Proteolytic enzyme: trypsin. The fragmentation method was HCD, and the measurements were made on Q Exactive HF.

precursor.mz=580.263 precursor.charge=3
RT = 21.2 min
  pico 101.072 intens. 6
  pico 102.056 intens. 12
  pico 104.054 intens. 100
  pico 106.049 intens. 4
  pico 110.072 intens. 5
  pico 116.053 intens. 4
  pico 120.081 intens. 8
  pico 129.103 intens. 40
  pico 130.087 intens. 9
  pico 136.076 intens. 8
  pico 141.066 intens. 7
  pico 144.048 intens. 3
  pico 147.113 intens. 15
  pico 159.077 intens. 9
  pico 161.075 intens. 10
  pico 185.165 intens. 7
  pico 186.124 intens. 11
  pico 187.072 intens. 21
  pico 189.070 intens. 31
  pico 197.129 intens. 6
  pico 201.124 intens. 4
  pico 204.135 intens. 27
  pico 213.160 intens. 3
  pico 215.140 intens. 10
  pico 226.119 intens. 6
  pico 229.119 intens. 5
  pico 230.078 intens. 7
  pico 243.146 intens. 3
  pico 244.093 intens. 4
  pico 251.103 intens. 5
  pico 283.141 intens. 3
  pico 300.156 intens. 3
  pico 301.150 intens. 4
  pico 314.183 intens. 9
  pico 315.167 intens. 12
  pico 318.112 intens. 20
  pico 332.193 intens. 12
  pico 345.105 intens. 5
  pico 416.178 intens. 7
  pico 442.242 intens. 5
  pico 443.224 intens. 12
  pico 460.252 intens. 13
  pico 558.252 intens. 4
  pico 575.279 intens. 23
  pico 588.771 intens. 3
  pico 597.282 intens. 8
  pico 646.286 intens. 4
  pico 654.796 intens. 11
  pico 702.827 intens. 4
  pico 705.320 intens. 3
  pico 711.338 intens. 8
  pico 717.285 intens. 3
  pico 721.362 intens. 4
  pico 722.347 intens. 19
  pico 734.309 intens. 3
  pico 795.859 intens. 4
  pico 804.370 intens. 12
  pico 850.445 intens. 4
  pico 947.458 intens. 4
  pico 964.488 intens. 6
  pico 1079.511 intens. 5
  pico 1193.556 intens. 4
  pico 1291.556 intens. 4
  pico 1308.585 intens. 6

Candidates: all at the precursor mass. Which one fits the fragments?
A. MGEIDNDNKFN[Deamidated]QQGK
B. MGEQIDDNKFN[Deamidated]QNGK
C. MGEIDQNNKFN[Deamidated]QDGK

It's A: MGEIDNDNKFN[Deamidated]QQGK. Matched b and y fragment ions: 17 for A, 6 for B and 10 for C.

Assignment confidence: confident
Assigned peaks: 104.054 imm M; 129.103 y1-H2O; 189.070 b2; 204.135 y2; 575.279 y5; 187.072 int(GE); 318.112 b3; 722.347 y6; 147.113 y1; 460.252 y4; 315.167 y3-NH3; 443.224 y4-NH3; 102.056 imm E; 332.193 y3; 804.370 y14++; 186.124 y2-H2O; 654.796 y11++; 161.075 a2; 314.183 y3-H2O; 130.087 y1-NH3; 159.077 int(GE-CO); 120.081 imm F; 711.338 y12++; 597.282 y10++; 230.078 int(DN); 964.488 y8; 1308.585 y11; 101.072 imm Q; 442.242 y4-H2O; 345.105 int(DND); 229.119 int(ID); 1079.511 y9; 646.286 y11-NH3++; 850.445 y7; 201.124 int(ID-CO); 558.252 y5-NH3; 1193.556 y10; 795.859 y14-NH3++; 1291.556 y11-NH3; 947.458 y8-NH3; 244.093 int(N[Deamidated]Q); 702.827 y12-NH3++; 300.156 int(GEI); 243.146 int(NK); 705.320 y6-NH3; 588.771 y10-NH3++